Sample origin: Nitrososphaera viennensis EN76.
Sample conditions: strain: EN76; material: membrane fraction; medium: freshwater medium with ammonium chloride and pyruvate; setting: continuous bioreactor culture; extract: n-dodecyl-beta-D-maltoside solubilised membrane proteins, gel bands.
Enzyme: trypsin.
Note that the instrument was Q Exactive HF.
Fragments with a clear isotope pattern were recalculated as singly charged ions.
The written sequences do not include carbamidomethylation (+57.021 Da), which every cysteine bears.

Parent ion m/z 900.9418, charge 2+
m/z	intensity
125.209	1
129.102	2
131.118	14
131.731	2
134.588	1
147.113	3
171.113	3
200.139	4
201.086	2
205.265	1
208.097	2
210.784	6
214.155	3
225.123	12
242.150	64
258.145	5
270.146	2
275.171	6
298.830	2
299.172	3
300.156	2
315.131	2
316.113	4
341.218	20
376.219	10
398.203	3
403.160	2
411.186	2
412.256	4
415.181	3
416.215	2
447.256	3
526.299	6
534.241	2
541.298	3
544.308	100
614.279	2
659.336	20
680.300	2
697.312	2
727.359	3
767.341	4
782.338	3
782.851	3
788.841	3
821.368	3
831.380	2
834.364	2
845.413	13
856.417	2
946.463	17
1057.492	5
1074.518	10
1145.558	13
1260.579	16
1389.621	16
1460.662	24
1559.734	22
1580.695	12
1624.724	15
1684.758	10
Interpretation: LQVAEDAQTWDPATQK
Chance of being right: 99%
Close rivals: none close
PTMs: none | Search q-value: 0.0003 | Organism: Nitrososphaera viennensis | Measured neutral mass: 1799.869 Da | Residues whose order the peaks leave open: L1-Q2
Peaks accounted for:
544.308: y5+
242.150: b2+
1460.662: y13+
1559.734: y14+
341.218: b3+
659.336: y6+
946.463: y8+
1260.579: y11+
1389.621: y12+
1145.558: y10+
845.413: y7+
225.123: b2-NH3+
376.219: y3+
1074.518: y9+
526.299: y5-H2O+
275.171: y2+
258.145: y2-NH3+
1057.492: y9-NH3+
316.113: internal-AED
412.256: b4+
541.298: b5+
171.113: internal-VA
415.181: internal-VAED
299.172: internal-QVA
398.203: internal-PATQ
214.155: a2+
727.359: b7+
447.256: y4+
147.113: y1+
129.102: y1-H2O+
201.086: internal-AE
270.146: internal-PAT
300.156: internal-VAE
403.160: internal-TWD
315.131: internal-DAQ